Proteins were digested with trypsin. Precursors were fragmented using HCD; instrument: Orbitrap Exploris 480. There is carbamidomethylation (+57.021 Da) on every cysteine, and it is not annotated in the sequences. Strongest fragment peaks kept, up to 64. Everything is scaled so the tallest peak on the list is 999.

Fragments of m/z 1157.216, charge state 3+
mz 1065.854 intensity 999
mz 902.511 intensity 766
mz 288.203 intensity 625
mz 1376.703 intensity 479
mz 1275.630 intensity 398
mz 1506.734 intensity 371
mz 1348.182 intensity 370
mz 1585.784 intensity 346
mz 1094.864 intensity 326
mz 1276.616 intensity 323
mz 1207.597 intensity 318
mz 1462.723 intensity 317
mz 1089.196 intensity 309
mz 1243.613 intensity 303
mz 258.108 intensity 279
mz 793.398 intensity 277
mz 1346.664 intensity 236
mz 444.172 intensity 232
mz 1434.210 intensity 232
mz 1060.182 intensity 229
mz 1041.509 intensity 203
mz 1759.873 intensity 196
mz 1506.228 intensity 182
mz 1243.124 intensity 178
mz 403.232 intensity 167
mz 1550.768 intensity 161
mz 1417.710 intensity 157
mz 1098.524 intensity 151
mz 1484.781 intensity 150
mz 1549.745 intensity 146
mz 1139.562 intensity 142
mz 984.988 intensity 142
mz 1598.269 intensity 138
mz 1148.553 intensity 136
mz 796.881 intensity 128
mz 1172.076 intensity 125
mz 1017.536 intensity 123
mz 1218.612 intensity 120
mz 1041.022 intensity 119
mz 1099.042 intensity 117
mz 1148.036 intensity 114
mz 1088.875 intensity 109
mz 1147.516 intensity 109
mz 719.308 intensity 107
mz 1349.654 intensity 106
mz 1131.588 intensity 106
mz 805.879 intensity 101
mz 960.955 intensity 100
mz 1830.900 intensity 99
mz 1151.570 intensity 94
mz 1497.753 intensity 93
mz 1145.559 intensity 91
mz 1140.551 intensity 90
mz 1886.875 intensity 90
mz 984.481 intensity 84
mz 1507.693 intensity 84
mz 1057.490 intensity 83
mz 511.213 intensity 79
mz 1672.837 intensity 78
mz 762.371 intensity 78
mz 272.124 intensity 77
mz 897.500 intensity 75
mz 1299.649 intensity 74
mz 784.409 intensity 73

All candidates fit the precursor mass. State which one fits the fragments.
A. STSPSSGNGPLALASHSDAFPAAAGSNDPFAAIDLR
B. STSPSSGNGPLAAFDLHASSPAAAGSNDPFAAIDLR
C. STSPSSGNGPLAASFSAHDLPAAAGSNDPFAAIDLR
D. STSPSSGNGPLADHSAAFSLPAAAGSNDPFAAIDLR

B
Series b and y, matched ions: 16 for A, 23 for B, 17 for C and 16 for D.

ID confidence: 0.90
Identified fragments: y2 288.203, y3 403.232, y8 902.511, y9 1017.536, y10 1131.588, y11 1218.612, y12 1275.630, y13 1346.664, y14 1417.710, y16 1585.784, y16++ 793.398, y17 1672.837, y18 1759.873, y19 1830.900, y20++ 984.481, y21++ 1041.022, y22++ 1098.524, y23++ 1172.076, y24++ 1207.597, y25++ 1243.124, y26++ 1299.649, y27++ 1348.182, y28++ 1376.703, y16-H2O++ 784.409, b3-H2O 258.108, precursor-NH3+++ 1151.570, int SPS 272.124, y20++ isotope 984.988